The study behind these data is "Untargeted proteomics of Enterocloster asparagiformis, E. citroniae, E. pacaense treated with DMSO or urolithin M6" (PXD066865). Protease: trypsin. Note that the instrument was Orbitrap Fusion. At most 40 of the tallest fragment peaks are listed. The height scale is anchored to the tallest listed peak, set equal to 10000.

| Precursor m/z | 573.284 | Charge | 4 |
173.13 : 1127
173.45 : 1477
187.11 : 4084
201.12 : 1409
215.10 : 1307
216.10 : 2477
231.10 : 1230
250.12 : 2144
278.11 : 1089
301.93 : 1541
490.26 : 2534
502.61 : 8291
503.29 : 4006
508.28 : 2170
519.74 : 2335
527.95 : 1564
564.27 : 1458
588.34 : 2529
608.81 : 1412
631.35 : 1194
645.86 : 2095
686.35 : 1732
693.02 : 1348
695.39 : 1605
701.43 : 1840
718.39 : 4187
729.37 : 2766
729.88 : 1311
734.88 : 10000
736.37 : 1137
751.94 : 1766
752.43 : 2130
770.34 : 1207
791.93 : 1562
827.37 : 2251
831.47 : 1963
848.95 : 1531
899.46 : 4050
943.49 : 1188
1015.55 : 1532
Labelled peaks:
216.10: b2
490.26: y11^3+
527.95: y12^3+
686.35: y10^2+
734.88: y11^2+
848.95: y13^2+
899.46: y14^2+
943.49: y7
Matches: {"SQNYTDIPNKWYKEYNVK": "90%"}
Molecular formula: C105H152N26O32
Monoisotopic mass: 2289.1066 Da
Matched intensity: 27%
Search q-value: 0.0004
Neutral mass: 2289.107 Da